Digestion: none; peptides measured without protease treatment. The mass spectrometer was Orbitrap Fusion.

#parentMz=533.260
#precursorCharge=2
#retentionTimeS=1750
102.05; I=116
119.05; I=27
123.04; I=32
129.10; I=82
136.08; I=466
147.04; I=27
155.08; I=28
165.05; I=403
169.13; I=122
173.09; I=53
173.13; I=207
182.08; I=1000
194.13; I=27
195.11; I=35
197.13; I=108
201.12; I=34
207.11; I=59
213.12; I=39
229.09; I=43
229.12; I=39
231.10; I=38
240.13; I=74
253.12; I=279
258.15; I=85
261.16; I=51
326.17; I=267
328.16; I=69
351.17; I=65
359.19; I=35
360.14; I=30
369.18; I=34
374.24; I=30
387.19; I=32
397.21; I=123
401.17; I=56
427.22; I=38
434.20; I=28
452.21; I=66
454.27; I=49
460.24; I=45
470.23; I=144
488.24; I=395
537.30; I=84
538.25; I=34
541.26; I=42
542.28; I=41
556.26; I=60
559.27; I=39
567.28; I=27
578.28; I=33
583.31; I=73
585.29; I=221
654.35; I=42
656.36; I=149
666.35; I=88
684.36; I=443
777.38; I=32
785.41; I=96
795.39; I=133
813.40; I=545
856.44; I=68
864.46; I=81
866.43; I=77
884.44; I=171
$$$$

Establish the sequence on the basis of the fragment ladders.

Neutral mass 1064.505 Da (precursor m/z 533.260, 2+).

y series read C-terminus first; origin at water plus a proton (19.018):
y1 182.08: +163.06 = Y
y2 253.12: +71.04 = A
y? 578.28: +325.16 = a gap, not read here
Step from the last y ion to MH+: 487.23 = a gap, not read here

From the N-terminus, the b series, with one proton (1.007) as its origin:
b2 258.15: +257.14 = possibly E + K, or R + T
b3 359.19: +101.04 = T
b4 488.24: +129.05 = E
b5 585.29: +97.05 = P
b6 684.36: +99.07 = V
b7 813.40: +129.04 = E
b8 884.44: +71.04 = A
Subtracting water and the last b ion from MH+: 163.06 = Y

These steps get as far as {257.14}TEPVEAY, leaving the gaps open.

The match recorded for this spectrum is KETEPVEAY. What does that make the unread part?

KE accounts for the 257.14 gap (calc. 257.138).
Whole peptide: calculated 1064.503 Da, measured 1064.505.

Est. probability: 0.99
Annotated peaks: 102.05 E immonium, 136.08 Y immonium, 169.13 internal PV-CO, 182.08 y1, 197.13 internal PV, 201.12 internal VE-CO, 229.12 internal VE, 231.10 internal ET, 240.13 b2-H2O, 253.12 y2, 258.15 b2, 326.17 internal EPV, 359.19 b3, 360.14 internal ETE, 397.21 internal PVEA, 427.22 internal TEPV, 434.20 b8-NH3++, 460.24 a4, 470.23 b4-H2O, 488.24 b4, 567.28 b5-H2O, 578.28 y5, 585.29 b5, 656.36 a6, 666.35 b6-H2O, 684.36 b6, 785.41 a7, 795.39 b7-H2O, 813.40 b7, 856.44 a8, 866.43 b8-H2O, 884.44 b8